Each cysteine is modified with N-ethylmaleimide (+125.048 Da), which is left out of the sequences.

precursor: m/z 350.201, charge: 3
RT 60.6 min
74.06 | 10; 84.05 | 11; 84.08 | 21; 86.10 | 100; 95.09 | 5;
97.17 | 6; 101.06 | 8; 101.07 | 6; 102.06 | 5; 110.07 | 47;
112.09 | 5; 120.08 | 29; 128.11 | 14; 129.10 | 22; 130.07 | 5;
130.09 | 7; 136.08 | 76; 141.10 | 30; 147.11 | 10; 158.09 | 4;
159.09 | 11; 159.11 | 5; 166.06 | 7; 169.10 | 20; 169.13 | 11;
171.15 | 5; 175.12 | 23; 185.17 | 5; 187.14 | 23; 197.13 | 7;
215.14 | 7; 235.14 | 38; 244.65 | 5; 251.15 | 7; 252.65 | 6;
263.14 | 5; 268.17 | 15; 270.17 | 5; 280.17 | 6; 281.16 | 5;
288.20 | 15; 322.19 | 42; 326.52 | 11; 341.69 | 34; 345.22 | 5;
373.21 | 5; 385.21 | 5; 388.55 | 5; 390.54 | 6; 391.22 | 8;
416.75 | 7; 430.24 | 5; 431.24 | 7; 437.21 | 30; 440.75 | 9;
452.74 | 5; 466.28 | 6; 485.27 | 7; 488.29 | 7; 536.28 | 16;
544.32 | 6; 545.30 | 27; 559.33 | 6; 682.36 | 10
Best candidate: [+26.0157]-AAVVHGAELR, 80%; or anything else, 20%
Annotated peaks:
74.06 | 10 <?>; 84.05 | 11 <immonium E-H2O>; 84.08 | 21 <?>; 86.10 | 100 <immonium L/I>; 95.09 | 5 <?>;
97.17 | 6 <?>; 101.06 | 8 <?>; 101.07 | 6 <?>; 102.06 | 5 <immonium E>; 110.07 | 47 <immonium H>;
112.09 | 5 <immonium R-NH3>; 120.08 | 29 <?>; 128.11 | 14 <?>; 129.10 | 22 <?>; 130.07 | 5 <?>;
130.09 | 7 <?>; 136.08 | 76 <?>; 141.10 | 30 <a2>; 147.11 | 10 <?>; 158.09 | 4 <y1-NH3>;
159.09 | 11 <?>; 159.11 | 5 <?>; 166.06 | 7 <?>; 169.10 | 20 <b2>; 169.13 | 11 <?>;
171.15 | 5 <?>; 175.12 | 23 <y1>; 185.17 | 5 <?>; 187.14 | 23 <?>; 197.13 | 7 <?>;
215.14 | 7 <?>; 235.14 | 38 <?>; 244.65 | 5 <?>; 251.15 | 7 <?>; 252.65 | 6 <b5++>;
263.14 | 5 <?>; 268.17 | 15 <b3>; 270.17 | 5 <?>; 280.17 | 6 <?>; 281.16 | 5 <b6++>;
288.20 | 15 <y2>; 322.19 | 42 <?>; 326.52 | 11 <?>; 341.69 | 34 <y6++>; 345.22 | 5 <?>;
373.21 | 5 <?>; 385.21 | 5 <?>; 388.55 | 5 <?>; 390.54 | 6 <?>; 391.22 | 8 <y7++>;
416.75 | 7 <?>; 430.24 | 5 <?>; 431.24 | 7 <?>; 437.21 | 30 <?>; 440.75 | 9 <y8++>;
452.74 | 5 <?>; 466.28 | 6 <?>; 485.27 | 7 <?>; 488.29 | 7 <?>; 536.28 | 16 <?>;
544.32 | 6 <?>; 545.30 | 27 <y5>; 559.33 | 6 <?>; 682.36 | 10 <y6>

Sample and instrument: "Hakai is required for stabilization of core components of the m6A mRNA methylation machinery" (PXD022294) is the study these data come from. Organism(s): Drosophila melanogaster. The sample: strain: S2R+; material: cells; genotype: control knockdown (lacZ dsRNA). The digestion used trypsin. Fragmentation: HCD; instrument: Q Exactive Plus.